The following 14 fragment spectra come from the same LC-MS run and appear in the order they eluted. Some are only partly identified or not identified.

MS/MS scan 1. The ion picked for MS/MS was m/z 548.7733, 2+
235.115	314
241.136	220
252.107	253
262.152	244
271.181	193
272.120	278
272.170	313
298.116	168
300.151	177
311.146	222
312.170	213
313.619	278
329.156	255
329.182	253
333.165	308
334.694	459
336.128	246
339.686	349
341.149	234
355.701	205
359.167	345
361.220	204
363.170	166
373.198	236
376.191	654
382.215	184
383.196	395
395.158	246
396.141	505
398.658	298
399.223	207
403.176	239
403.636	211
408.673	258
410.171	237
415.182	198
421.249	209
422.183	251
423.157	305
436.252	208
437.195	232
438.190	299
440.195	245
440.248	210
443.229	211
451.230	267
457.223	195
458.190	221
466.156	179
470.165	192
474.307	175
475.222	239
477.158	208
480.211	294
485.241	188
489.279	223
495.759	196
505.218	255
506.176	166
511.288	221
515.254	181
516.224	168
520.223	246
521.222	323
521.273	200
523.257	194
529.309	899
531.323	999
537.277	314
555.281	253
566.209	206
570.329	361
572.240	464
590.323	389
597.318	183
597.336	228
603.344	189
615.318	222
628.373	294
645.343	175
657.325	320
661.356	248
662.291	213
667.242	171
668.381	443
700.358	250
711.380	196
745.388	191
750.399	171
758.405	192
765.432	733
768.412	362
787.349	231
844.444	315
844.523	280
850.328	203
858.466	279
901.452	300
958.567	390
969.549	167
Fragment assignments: y6²⁺ = 334.694 | y3 = 361.220 | b8-H2O²⁺ = 403.176 | y4 = 474.307 | y5 = 531.323 | y6 = 668.381 | y7 = 765.432
Assignment: ESDPHGLSVR [moderate]

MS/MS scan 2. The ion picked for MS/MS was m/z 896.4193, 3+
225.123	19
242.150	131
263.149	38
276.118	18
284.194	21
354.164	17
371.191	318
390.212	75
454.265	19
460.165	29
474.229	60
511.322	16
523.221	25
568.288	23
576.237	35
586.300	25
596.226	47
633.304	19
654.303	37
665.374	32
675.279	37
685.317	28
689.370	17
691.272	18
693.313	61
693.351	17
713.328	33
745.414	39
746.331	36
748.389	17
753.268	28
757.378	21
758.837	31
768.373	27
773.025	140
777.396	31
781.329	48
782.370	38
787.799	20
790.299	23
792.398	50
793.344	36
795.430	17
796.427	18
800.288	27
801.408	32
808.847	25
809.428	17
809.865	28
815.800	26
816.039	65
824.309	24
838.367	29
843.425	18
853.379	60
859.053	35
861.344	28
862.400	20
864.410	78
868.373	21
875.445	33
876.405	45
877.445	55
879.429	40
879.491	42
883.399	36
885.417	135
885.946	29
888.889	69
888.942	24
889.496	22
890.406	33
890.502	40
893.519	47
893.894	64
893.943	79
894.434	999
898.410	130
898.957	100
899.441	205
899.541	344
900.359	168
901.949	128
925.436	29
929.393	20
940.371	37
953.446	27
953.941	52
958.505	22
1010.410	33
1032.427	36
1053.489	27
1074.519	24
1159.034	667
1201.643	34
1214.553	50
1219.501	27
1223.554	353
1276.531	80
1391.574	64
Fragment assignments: b2-NH3 = 225.123 | b2 = 242.150 | b3-NH3 = 354.164 | b3 = 371.191 | y4 = 474.229 | b6 = 654.303 | y22³⁺ = 773.025 | b7 = 782.370 | y15²⁺ = 809.865 | y23³⁺ = 816.039 | y16²⁺ = 853.379 | b8-H2O = 877.445 | precursor-H2O³⁺ = 890.406 | y18²⁺ = 953.446 | y18²⁺+i = 953.941 | y22²⁺ = 1159.034 | y23-H2O²⁺ = 1214.553 | y23²⁺ = 1223.554
Assignment: IQEPDAQISSEN(deam)GNVASENTKPSDR [weak]; IQEPDAQISSENGN(deam)VASENTKPSDR [very weak]; IQEPDAQISSENGNVASEN(deam)TKPSDR [very weak]

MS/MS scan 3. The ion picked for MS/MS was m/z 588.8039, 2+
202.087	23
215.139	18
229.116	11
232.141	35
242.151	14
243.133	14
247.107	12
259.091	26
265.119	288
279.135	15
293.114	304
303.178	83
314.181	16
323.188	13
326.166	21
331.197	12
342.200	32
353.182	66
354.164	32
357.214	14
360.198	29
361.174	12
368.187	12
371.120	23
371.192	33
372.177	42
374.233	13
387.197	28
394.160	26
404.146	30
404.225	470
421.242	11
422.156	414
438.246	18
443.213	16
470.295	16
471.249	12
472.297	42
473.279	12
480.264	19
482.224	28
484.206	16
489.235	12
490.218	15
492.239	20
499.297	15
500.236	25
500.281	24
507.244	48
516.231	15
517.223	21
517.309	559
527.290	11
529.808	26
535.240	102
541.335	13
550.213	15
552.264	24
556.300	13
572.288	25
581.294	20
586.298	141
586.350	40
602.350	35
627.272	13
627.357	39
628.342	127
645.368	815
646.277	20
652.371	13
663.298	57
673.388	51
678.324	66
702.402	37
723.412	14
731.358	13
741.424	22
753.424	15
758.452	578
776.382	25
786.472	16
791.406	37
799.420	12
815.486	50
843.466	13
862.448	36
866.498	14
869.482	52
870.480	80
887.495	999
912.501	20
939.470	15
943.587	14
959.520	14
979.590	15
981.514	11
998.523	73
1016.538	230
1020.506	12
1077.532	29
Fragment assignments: b5-H2O = 368.187 | y6-H2O²⁺ = 387.197 | y4 = 492.239 | y5 = 678.324 | y6 = 791.406 | y7 = 862.448 | y9 = 1020.506 | y10 = 1077.532
Assignment: VGGTALWESTR [moderate]

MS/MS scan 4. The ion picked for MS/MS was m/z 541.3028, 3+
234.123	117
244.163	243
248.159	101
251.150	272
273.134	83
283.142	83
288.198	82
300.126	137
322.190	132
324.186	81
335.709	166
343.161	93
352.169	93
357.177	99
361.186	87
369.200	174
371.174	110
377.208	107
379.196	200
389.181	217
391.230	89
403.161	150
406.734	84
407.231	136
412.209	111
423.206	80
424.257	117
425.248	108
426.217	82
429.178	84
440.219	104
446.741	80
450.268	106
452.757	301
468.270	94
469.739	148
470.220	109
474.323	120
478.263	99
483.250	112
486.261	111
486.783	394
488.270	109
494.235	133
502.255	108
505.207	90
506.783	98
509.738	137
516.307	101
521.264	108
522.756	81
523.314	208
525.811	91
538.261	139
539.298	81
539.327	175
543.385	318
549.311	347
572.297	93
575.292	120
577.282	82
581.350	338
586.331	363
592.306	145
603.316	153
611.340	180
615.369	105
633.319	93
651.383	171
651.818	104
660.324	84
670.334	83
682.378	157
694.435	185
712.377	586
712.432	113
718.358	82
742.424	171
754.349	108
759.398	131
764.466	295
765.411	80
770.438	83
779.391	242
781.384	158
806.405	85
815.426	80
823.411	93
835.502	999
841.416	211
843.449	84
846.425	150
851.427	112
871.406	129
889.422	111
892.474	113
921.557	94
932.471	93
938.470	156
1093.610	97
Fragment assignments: y3-NH3 = 352.169 | y3 = 369.200 | y4 = 468.270 | y5 = 581.350 | y11²⁺ = 611.340 | y6 = 694.435 | y8 = 921.557 | y10 = 1093.610
Assignment: ISSIQGDQVILVGHR [strong]
Mass error: -5.0 ppm

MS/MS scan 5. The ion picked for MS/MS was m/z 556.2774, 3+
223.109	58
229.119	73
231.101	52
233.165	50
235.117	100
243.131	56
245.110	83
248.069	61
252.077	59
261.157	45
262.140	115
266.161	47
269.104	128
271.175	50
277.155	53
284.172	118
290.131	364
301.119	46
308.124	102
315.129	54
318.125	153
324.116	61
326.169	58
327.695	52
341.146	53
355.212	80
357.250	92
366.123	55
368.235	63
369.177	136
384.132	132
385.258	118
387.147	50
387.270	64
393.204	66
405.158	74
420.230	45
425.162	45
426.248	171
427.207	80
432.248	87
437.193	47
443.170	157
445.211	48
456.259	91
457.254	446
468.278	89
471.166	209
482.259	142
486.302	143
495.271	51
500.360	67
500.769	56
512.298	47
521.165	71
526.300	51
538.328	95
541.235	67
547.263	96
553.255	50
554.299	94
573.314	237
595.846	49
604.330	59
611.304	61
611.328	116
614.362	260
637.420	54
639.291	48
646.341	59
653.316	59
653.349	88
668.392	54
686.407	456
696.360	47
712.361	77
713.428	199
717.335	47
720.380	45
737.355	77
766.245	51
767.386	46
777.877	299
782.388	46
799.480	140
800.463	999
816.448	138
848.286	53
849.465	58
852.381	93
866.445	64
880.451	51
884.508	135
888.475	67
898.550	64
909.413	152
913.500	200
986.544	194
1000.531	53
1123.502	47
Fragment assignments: y2-H2O = 266.161 | y2 = 284.172 | y3 = 355.212 | y4 = 426.248 | y5 = 573.314 | y6 = 686.407 | b7 = 766.245 | y7 = 799.480 | b8-NH3 = 848.286 | y8 = 898.550
Assignment: MNSSC(cam)ADVLLFAAHK via the M+3 peak [strong]

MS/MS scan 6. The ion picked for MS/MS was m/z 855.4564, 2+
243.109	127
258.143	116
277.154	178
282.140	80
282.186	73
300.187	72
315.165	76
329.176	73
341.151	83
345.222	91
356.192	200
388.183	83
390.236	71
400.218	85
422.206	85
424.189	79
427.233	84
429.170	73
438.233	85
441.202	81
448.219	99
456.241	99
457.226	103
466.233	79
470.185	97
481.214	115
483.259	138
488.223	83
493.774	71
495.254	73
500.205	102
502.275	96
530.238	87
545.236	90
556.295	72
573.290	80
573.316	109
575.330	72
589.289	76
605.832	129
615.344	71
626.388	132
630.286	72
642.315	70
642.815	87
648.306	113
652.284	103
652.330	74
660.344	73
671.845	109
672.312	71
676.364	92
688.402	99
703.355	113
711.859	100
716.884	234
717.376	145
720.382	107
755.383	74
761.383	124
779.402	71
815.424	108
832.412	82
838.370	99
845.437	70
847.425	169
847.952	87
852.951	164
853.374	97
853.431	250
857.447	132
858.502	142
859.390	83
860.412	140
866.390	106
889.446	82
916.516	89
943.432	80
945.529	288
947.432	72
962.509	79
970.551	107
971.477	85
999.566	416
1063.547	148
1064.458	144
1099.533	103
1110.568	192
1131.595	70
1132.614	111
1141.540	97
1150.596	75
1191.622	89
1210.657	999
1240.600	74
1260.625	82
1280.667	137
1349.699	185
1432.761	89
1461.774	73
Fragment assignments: b2 = 277.154 | b3 = 390.236 | y4 = 502.275 | y5-NH3 = 556.295 | y5 = 573.316 | y11²⁺ = 660.344 | y6-NH3 = 703.355 | y12²⁺ = 716.884 | y6 = 720.382 | y8 = 962.509 | y9 = 1063.547 | y10 = 1191.622 | y12 = 1432.761
Assignment: YLLQQTELFAHFAK via the M+1 peak [strong]

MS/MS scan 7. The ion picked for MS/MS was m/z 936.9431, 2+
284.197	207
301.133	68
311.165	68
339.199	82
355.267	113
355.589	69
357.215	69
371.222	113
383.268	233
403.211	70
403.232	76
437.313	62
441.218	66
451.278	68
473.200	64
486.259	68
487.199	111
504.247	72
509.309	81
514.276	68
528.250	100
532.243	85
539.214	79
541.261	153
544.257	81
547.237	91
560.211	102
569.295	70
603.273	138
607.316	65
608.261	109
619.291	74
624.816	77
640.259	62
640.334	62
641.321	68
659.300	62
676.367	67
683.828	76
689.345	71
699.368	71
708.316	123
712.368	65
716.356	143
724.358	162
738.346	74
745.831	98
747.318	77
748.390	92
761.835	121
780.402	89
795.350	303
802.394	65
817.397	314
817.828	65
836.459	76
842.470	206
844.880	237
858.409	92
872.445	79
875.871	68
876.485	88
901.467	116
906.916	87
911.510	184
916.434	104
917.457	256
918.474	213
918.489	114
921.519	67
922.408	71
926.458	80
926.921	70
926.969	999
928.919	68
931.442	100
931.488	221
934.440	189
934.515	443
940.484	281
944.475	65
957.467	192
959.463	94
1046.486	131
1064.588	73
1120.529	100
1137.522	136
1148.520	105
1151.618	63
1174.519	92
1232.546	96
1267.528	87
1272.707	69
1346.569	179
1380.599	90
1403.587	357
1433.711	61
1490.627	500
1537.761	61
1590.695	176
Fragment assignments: b3 = 284.197 | b4 = 383.268 | y3 = 403.232 | b6-H2O = 509.309 | b8 = 699.368 | y6 = 724.358 | y15²⁺ = 795.350 | y16²⁺ = 844.880 | y10 = 1174.519 | y12 = 1346.569 | y13 = 1403.587 | y14 = 1490.627
Assignment: ALVVSGN(deam)GGDMFSSFQQK [strong]
Mass error: -0.4 ppm

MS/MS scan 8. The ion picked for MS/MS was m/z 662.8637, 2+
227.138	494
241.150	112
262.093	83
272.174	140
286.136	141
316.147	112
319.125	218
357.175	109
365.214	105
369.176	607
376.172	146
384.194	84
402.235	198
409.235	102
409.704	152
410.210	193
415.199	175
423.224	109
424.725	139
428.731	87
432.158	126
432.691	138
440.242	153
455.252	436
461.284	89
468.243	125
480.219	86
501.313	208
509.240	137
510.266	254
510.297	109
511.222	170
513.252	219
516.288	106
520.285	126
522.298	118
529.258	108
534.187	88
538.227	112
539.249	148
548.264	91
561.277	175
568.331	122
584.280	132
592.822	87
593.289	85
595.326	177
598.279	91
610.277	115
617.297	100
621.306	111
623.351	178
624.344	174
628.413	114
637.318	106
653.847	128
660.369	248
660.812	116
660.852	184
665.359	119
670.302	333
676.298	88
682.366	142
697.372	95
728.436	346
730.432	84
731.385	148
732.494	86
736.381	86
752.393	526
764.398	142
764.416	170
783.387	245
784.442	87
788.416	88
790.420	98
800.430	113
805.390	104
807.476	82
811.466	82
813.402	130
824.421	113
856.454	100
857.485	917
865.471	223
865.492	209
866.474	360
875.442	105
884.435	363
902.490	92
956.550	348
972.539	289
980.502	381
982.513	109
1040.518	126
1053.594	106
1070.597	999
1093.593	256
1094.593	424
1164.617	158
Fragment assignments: a2 = 227.138 | int(ENL) = 357.175 | b3 = 369.176 | b4 = 468.243 | y4 = 501.313 | precursor-H2O²⁺ = 653.847 | y6 = 728.436 | b7 = 824.421 | y7 = 857.485 | y8 = 956.550 | y9 = 1070.597
Assignment: (+26)-DINVENLVNLR [strong]
Mass error: -1.4 ppm

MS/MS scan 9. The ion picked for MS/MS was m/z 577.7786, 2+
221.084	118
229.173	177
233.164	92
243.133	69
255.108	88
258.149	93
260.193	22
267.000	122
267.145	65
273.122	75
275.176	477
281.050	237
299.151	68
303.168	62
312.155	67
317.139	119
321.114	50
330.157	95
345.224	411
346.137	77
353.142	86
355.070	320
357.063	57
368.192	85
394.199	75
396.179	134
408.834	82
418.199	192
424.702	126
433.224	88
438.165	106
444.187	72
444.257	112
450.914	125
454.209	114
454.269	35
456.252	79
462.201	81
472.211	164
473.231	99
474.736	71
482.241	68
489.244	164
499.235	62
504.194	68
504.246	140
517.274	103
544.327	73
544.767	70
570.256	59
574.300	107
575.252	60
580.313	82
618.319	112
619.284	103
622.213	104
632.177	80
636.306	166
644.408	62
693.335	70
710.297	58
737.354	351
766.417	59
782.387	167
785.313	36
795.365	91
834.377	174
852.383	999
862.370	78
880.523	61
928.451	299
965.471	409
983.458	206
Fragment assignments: y2-NH3 = 273.122 | a2 = 275.176 | b2 = 303.168 | b3 = 418.199 | int(FAQD) = 462.201 | y4-NH3 = 472.211 | y4 = 489.244 | y5-NH3 = 619.284 | y5 = 636.306 | b6 = 737.354 | y7-H2O = 834.377 | y7 = 852.383 | y8 = 965.471
Assignment: (ac)-FLDTFAQDR [strong]
Mass error: +2.0 ppm

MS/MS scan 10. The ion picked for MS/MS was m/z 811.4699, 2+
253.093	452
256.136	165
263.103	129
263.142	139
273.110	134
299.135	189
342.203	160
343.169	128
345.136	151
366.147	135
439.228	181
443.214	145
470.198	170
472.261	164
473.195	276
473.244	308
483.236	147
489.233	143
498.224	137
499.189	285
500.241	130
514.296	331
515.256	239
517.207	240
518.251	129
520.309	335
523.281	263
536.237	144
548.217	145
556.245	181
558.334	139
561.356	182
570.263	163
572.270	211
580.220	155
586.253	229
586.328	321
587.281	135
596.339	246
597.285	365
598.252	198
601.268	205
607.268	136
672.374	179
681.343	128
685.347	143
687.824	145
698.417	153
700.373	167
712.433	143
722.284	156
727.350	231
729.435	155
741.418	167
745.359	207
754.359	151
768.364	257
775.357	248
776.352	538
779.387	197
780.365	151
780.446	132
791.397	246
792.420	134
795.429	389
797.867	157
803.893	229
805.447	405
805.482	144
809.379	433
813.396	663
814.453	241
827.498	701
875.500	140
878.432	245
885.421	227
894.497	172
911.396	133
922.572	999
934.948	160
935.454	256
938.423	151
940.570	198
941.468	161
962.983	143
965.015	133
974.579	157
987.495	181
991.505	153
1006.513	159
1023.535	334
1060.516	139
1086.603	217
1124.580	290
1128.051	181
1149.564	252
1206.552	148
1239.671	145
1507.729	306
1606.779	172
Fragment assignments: b4 = 473.244 | y4 = 514.296 | b5-NH3 = 570.263 | b5 = 587.281 | y5-NH3 = 596.339 | a6 = 672.374 | b6 = 700.373 | y6 = 712.433 | y8 = 922.572
Assignment: MILDNLPLVVPIER [weak]

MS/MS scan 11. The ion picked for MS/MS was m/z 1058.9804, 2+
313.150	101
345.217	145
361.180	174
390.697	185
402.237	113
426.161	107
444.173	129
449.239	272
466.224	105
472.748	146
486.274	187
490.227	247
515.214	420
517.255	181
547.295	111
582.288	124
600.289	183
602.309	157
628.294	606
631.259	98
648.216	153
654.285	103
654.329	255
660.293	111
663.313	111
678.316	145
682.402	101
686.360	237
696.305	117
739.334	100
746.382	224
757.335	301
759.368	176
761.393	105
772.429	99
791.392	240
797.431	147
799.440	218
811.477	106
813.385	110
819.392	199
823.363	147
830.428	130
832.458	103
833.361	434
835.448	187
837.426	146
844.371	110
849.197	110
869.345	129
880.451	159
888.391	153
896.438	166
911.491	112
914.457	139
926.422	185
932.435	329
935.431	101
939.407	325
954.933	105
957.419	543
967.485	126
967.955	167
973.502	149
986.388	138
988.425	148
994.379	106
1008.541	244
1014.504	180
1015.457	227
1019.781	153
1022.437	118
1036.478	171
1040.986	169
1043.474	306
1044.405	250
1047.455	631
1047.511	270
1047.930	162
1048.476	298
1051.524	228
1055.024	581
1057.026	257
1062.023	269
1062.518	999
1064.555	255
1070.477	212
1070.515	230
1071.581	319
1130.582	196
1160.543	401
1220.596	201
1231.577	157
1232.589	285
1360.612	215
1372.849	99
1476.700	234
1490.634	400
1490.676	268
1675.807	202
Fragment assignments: y3 = 361.180 | b4-H2O = 426.161 | b4 = 444.173 | y4 = 490.227 | b5 = 515.214 | b6 = 628.294 | b7-H2O = 739.334 | b7 = 757.335 | y7 = 833.361 | b8-NH3 = 869.345 | y8 = 932.435 | b9-H2O = 939.407 | b9 = 957.419 | y9 = 1047.455 | b10 = 1070.515 | y10 = 1160.543 | y11 = 1231.577 | y12 = 1360.612
Assignment: (ac)-SQADALEEALDVDDLEADR [strong]
Mass error: +0.9 ppm

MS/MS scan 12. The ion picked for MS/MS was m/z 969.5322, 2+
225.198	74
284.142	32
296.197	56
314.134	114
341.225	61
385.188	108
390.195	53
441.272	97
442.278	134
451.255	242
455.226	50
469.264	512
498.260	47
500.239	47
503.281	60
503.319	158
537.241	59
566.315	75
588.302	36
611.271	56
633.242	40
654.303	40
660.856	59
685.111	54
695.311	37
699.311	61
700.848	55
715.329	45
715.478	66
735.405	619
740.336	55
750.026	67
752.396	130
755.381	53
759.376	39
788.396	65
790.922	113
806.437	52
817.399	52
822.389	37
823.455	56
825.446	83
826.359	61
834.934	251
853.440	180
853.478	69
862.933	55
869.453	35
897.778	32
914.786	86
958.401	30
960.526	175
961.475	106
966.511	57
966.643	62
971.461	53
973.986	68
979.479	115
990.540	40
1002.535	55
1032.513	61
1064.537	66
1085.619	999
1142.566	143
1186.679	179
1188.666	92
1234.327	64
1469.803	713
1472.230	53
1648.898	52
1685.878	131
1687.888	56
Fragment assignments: a2 = 225.198 | int(SEP) = 314.134 | int(PWT) = 385.188 | a4 = 441.272 | b4-H2O = 451.255 | b4 = 469.264 | y5 = 503.319 | b5 = 566.315 | y7 = 715.478 | y14²⁺ = 735.405 | b6 = 752.396 | y15-H2O²⁺ = 790.922 | a7 = 825.446 | y16-NH3²⁺ = 834.934 | b7 = 853.440 | precursor-H2O²⁺ = 960.526 | y11 = 1085.619 | y12 = 1186.679 | y14 = 1469.803 | y16 = 1685.878
Assignment: (+26)-LLSEPWTPESGLVTAALK [weak]

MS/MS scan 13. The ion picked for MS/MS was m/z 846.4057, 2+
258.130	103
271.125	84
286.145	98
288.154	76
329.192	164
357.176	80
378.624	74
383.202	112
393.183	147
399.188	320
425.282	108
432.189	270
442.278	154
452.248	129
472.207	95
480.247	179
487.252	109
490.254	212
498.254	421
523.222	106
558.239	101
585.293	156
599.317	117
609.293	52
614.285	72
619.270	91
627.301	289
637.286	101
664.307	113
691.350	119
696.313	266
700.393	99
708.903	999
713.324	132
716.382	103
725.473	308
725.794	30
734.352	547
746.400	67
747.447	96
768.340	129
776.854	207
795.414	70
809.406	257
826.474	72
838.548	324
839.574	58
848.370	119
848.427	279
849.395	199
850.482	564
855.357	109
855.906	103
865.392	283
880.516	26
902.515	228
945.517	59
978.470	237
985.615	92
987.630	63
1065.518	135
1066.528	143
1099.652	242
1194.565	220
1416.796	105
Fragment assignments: b2 = 271.125 | int(QVE) = 357.176 | y3 = 393.183 | b3 = 399.188 | int(DQVE) = 472.207 | b4-H2O = 480.247 | b4 = 498.254 | b5-H2O = 609.293 | b5 = 627.301 | b6-H2O = 696.313 | y6 = 734.352 | b7-H2O = 809.406 | y7-NH3 = 848.370 | y7 = 865.392 | y8 = 978.470 | y9 = 1065.518 | y9+i = 1066.528 | y10 = 1194.565
Assignment: (ac)-IDQVESLMPLMDMK [strong]
Mass error: -0.7 ppm

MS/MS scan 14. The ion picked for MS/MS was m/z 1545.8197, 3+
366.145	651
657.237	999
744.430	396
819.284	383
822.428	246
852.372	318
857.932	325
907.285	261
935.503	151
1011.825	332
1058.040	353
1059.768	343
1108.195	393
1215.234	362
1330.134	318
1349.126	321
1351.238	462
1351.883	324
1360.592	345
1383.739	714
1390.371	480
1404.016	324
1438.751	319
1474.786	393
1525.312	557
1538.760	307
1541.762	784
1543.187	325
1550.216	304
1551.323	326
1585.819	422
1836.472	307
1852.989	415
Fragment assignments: y7 = 822.428 | y24²⁺ = 1383.739 | y13 = 1438.751 | y14 = 1585.819
Assignment: VTAVIGLAVFSQFWYWYPLIYFISLAFSPTAFIGLNYDLK via the M+1 peak [weak]

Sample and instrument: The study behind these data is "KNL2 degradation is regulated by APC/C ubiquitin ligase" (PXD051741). The biological material was derived from Arabidopsis thaliana. Experimental condition: extract: IgG bead affinity purification, in-gel tryptic digest. Proteins were digested with trypsin. The instrument was maXis.